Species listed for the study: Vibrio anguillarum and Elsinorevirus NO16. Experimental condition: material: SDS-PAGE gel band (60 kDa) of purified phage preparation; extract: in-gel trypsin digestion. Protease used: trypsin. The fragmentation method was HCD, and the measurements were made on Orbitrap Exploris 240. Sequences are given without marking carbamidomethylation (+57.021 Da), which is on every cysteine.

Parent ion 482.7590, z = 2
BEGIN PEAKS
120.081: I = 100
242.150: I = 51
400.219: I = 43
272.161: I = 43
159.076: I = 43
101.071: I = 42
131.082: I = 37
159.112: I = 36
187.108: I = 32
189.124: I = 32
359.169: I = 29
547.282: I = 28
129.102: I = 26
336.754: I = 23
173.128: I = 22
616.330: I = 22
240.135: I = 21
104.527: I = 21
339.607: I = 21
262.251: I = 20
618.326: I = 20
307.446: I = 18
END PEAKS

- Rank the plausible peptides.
  SALQFAASVA
ID confidence: confident

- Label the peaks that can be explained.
  101.071 → immonium Q
120.081 → immonium F
131.082 → a2
159.076 → b2
159.112 → internal SV-CO
187.108 → internal SV
189.124 → y2
242.150 → internal LQ
272.161 → b3
400.219 → b4
547.282 → b5
618.326 → b6

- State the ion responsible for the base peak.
  What appears at m/z 120.081 is immonium F, namely the immonium ion of phenylalanine.